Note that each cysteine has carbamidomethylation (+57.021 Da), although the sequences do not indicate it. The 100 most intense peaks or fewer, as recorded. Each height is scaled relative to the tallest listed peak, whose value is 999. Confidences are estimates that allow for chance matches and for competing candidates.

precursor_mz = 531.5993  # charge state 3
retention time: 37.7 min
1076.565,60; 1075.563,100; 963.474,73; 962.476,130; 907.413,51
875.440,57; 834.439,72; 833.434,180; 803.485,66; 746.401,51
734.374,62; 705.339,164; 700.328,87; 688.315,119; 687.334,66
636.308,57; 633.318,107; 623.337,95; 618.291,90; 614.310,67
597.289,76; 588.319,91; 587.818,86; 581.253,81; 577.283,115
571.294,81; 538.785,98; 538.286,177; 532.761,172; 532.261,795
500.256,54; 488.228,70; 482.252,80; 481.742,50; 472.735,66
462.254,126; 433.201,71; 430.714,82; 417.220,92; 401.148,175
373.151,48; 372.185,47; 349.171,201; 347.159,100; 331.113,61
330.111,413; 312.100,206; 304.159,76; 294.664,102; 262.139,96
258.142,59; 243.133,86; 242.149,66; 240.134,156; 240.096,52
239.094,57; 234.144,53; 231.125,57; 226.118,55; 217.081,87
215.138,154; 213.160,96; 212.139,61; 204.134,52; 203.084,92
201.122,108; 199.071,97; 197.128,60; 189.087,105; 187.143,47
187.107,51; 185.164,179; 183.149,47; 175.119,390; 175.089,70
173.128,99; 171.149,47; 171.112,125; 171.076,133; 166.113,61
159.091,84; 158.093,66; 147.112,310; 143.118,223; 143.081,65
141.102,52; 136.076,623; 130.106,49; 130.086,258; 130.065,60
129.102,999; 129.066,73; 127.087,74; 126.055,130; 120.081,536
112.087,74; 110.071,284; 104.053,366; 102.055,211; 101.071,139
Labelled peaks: 147.112 -> y1 +K | 262.139 -> y2 +D | 349.171 -> y3 +S | 175.089 -> y3^2 | 462.254 -> y4 +I | 577.283 -> y5 +D | 705.339 -> y6 +Q | 833.434 -> y7 +K | 417.220 -> y7^2 | 962.476 -> y8 +E | 481.742 -> y8^2 | 1075.563 -> y9 +L | 538.286 -> y9^2 | 587.818 -> y10^2 +V | 623.337 -> y11^2 +A | 217.081 -> b2 +ES | 129.102 -> y1-H2O | 130.086 -> y1-NH3 | 687.334 -> y6-H2O | 688.315 -> y6-NH3 | 472.735 -> y8-H2O^2 | 199.071 -> b2-H2O | 330.111 -> b3-H2O | 401.148 -> b4-H2O | 102.055 -> a1 | 189.087 -> a2 | 372.185 -> int KQD | 101.071 -> immonium Q | 104.053 -> immonium M | 130.106 -> y1-H2O M+1 | 331.113 -> b3-H2O M+1 | 538.785 -> y9^2 M+1 | 588.319 -> y10^2 M+1 | 834.439 -> y7 M+1 | 963.474 -> y8 M+1 | 1076.565 -> y9 M+1
Match: ESMAVLEKQDISDK [99%]
Calculated mass: 1591.7763 Da
Precursor mass error: -0.2 ppm
Intensity explained: 43%
Backbone bonds with an ion: 12 of 13
Organism: Homo sapiens
Precursor neutral mass: 1591.776 Da
Stretches of unproven order: E1-S2

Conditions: Source organism: Homo sapiens. Recorded for this sample: material: peripheral blood mononuclear cells; treatment: inflammatory stimulation plus dexamethasone; extract: cytoplasmic proteins. Proteolysis was carried out with trypsin. MS2 fragmentation method: HCD.